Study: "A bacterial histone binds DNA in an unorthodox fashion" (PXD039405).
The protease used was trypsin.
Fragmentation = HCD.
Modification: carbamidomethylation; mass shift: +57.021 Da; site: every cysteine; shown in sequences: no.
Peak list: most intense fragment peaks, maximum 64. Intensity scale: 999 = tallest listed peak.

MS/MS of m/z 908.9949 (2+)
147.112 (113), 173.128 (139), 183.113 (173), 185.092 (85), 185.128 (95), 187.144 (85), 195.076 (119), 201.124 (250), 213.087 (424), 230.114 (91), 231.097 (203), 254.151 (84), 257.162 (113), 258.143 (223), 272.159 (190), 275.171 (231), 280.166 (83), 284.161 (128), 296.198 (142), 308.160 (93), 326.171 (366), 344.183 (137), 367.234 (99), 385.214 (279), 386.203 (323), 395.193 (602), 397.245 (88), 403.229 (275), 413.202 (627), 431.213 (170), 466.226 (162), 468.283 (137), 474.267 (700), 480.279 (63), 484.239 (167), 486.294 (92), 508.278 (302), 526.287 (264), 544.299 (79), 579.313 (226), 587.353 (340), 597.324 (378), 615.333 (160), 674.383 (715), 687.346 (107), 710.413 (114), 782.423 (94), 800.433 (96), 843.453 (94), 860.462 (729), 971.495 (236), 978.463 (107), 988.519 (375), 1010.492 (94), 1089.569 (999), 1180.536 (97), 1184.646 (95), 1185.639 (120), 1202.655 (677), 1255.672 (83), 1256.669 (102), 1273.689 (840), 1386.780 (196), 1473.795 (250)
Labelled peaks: 147.11 -> y1+ +K | 275.17 -> y2+ +Q | 403.23 -> y3+ +Q | 474.27 -> y4+ +A | 587.35 -> y5+ +L | 674.38 -> y6+ +S | 860.46 -> y7+ +W | 988.52 -> y8+ +Q | 1089.57 -> y9+ +T | 1202.66 -> y10+ +L | 1273.69 -> y11+ +A | 1386.78 -> y12+ +L | 1473.80 -> y13+ +S | 231.10 -> b2+ +ET | 344.18 -> b3+ +L | 431.21 -> b4+ +S | 544.30 -> b5+ +L | 615.33 -> b6+ +A | 257.16 -> y2-H2O+ | 258.14 -> y2-NH3+ | 386.20 -> y3-NH3+ | 971.50 -> y8-NH3+ | 1184.65 -> y10-H2O+ | 1185.64 -> y10-NH3+ | 1255.67 -> y11-H2O+ | 1256.67 -> y11-NH3+ | 213.09 -> b2-H2O+ | 326.17 -> b3-H2O+ | 413.20 -> b4-H2O+ | 526.29 -> b5-H2O+ | 597.32 -> b6-H2O+ | 710.41 -> b7-H2O+ | 173.13 -> internal LS-CO | 183.11 -> internal LS-H2O | 185.13 -> internal LA | 201.12 -> internal LS | 230.11 -> internal TQ | 254.15 -> internal SLA-H2O | 272.16 -> internal SLA
Top hit: ETLSLALTQWSLAQQK
Confidence in the match: 99%
Other contenders: n/a
Calculated mass: 1815.9731 Da
Precursor mass error: +1.2 ppm
Explained intensity: 76%
Taxon: Bdellovibrio bacteriovorus
Observed mass: 1815.975 Da